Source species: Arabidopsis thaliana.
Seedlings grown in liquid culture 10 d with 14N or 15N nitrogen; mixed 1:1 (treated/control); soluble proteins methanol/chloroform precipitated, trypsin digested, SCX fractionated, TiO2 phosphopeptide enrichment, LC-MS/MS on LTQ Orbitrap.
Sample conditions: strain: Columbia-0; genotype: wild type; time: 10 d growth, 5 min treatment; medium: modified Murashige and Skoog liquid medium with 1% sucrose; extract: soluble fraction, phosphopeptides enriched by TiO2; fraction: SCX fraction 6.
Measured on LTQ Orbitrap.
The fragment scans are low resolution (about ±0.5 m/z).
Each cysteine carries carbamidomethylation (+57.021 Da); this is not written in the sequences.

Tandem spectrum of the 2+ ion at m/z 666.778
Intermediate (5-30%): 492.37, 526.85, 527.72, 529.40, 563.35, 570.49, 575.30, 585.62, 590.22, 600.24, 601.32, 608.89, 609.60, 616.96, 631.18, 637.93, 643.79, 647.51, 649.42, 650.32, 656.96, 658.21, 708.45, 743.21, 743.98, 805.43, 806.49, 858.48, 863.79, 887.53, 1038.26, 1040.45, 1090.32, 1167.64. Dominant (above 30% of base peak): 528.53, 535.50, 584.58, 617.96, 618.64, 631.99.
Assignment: NKGDIGSAS(+79.97)QEF, 0.85; or NKGDIGS(+79.97)ASQEF, 0.10
The site of the modification is ambiguous.
Modifications: phosphorylation on S9
Chemical formula: C52H82N15O24P
Calculated monoisotopic mass: 1331.5395 Da
Explained intensity: 46%
Bonds covered: 3 of 11
Fragment annotation for the leading candidate: y4-H3PO4 (492.37) | b5 (528.53) | b5+i (529.40) | b11-H3PO4(2+) (535.50) | y5-H3PO4 (563.35) | b11(2+) (584.58) | y4 (590.22) | prec-H3PO4(2+) (617.96) | prec-H2O(2+) (658.21) | y7 (805.43) | y7+i (806.49) | b11 (1167.64)